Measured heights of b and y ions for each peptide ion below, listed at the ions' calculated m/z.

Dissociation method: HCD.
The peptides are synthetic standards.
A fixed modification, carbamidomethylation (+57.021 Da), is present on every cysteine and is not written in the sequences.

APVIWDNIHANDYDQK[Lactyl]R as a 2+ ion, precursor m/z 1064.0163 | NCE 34
169.097 58 b2
175.119 29 y1
268.166 88 b3
375.235 8 y2
381.250 34 b4
503.294 68 y3
567.329 8 b5
609.779 8 y9^2
618.321 12 y4
682.356 9 b6
780.856 5 y12^2
781.384 55 y5
796.399 10 b7
873.895 8 y13^2
896.411 11 y6
909.483 8 b8
930.437 11 y14^2
1010.454 29 y7
1028.498 15 y16^2
1046.542 11 b9
1081.491 60 y8
1117.579 4 b10
1218.550 100 y9
1331.634 18 y10
1445.677 26 y11
1560.704 34 y12
1746.783 28 y13
1859.867 8 y14

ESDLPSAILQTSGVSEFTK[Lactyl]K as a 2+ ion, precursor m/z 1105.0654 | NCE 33
147.113 40 y1
217.082 13 b2
332.109 72 b3
347.229 60 y2
448.277 39 y3
595.345 43 y4
700.315 32 b7
724.388 16 y5
811.420 82 y6
813.399 22 b8
882.973 16 y16^2
910.488 9 y7
967.509 37 y8
1054.542 68 y9
1155.589 86 y10
1283.648 60 y11
1396.732 100 y12
1398.711 22 b14
1509.816 42 y13
1764.938 43 y16

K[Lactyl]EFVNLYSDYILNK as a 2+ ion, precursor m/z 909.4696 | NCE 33
147.113 30 y1
261.156 44 y2
330.166 80 b2
374.240 34 y3
477.234 100 b3
487.324 15 y4
576.303 9 b4
650.387 17 y5
690.346 4 b5
765.414 6 y6
803.430 7 b6
852.446 22 y7
966.493 3 b7
1015.509 29 y8
1128.594 13 y9
1168.552 3 b9
1242.636 31 y10
1341.705 10 y11
1488.773 18 y12

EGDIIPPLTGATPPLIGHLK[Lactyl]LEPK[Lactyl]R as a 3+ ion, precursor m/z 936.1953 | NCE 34
175.119 28 y1
302.098 59 b3
415.182 46 b4
472.288 28 y3
528.266 4 b5
582.840 9 y8^2
601.330 16 y4
611.351 6 y9^2
667.893 4 y10^2
714.414 15 y5
772.962 8 y12^2
821.488 77 y13^2
872.012 10 y14^2
914.531 23 y6
986.565 15 y17^2
1027.615 21 y7
1043.107 6 y18^2
1091.633 13 y19^2
1140.160 100 y20^2
1164.674 8 y8
1221.695 35 y9
1334.779 9 y10
1544.916 19 y12
1641.969 67 y13
1743.016 6 y14
1871.075 7 y16
1972.123 6 y17

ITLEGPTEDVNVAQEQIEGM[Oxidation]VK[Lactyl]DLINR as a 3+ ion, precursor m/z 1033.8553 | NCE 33
175.119 100 y1
215.139 23 b2
289.162 80 y2
402.246 59 y3
515.330 34 y4
630.357 43 y5
830.473 60 y6
929.541 55 y7
1133.598 43 y9
1169.568 28 b11
1262.641 37 y10
1493.737 31 y26^2